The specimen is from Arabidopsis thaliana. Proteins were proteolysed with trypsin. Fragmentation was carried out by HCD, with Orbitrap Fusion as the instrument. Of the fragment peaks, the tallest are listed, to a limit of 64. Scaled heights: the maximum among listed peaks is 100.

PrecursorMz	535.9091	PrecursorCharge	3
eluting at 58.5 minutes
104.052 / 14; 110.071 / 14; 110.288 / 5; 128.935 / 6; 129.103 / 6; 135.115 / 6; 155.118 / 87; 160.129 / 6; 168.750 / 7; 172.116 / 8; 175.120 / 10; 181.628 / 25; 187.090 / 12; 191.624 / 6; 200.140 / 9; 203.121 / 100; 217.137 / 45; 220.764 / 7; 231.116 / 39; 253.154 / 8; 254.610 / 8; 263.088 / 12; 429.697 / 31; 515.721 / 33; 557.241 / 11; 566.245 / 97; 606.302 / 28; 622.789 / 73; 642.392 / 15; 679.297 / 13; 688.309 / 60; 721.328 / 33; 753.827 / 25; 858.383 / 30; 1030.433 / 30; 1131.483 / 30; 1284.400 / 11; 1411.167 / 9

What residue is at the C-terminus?
Arginine (R).

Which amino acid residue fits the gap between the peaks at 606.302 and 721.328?
Gap 115.026: aspartate (D), residue mass 115.027.

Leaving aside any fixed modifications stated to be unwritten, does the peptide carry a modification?
No modification to report.

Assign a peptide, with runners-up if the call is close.
VMMLTGDHDSSAWR, confident

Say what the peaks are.
y1 at 175.120, y5 at 606.302, y6 at 721.328, y7 at 858.383, y7 2+ at 429.697, y9 at 1030.433, y9 2+ at 515.721, y10 at 1131.483, y10 2+ at 566.245, y11 2+ at 622.789, y12 2+ at 688.309, y13 2+ at 753.827, b2 at 231.116, y10-H2O 2+ at 557.241, y12-H2O 2+ at 679.297, a2 at 203.121, int(MM) at 263.088, immonium M at 104.052, immonium H at 110.071

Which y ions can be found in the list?
y1, y5, y6, y7, y9, y10, y11, y12 and y13.

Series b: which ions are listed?
b2.